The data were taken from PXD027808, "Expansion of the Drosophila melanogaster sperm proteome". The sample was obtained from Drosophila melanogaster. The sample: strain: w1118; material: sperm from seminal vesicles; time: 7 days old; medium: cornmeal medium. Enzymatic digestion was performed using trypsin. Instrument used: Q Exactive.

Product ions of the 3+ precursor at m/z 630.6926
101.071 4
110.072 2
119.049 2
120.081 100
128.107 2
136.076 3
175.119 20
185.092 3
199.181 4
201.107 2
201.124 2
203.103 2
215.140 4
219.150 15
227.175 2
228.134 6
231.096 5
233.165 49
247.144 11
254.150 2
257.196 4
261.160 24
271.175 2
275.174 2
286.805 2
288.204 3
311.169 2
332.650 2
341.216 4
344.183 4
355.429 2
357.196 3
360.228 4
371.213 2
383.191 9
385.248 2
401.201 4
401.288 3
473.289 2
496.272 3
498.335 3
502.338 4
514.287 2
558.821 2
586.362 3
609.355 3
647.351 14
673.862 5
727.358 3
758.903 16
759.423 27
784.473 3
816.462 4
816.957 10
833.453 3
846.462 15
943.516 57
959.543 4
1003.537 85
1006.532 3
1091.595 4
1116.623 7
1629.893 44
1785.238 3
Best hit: FLLGLTELPMKPIFDR (probable)
Modifications: none
Molecular formula: C90H144N20O22S
Error: +4.0 ppm
Bond coverage: 7 of 15
Species: Drosophila melanogaster
Assigned peaks:
101.071 4 unknown
110.072 2 unknown
119.049 2 unknown
120.081 100 imm(F)
128.107 2 unknown
136.076 3 unknown
175.119 20 y1
185.092 3 unknown
199.181 4 internal LL-CO
201.107 2 unknown
201.124 2 unknown
203.103 2 internal TE-CO
215.140 4 internal LT
219.150 15 unknown
227.175 2 internal LL
228.134 6 unknown
231.096 5 internal TE
233.165 49 a2
247.144 11 unknown
254.150 2 unknown
257.196 4 unknown
261.160 24 b2
271.175 2 unknown
275.174 2 unknown
286.805 2 unknown
288.204 3 unknown
311.169 2 unknown
332.650 2 unknown
341.216 4 unknown
344.183 4 internal LTE
355.429 2 unknown
357.196 3 internal PMK
360.228 4 unknown
371.213 2 unknown
383.191 9 unknown
385.248 2 unknown
401.201 4 internal GLTE
401.288 3 unknown
473.289 2 unknown
496.272 3 unknown
498.335 3 unknown
502.338 4 unknown
514.287 2 unknown
558.821 2 y9^2
586.362 3 unknown
609.355 3 unknown
647.351 14 y5
673.862 5 y11^2
727.358 3 unknown
758.903 16 y13^2
759.423 27 unknown
784.473 3 unknown
816.462 4 unknown
816.957 10 unknown
833.453 3 unknown
846.462 15 unknown
943.516 57 unknown
959.543 4 unknown
1003.537 85 y8
1006.532 3 unknown
1091.595 4 unknown
1116.623 7 y9
1629.893 44 y14
1785.238 3 unknown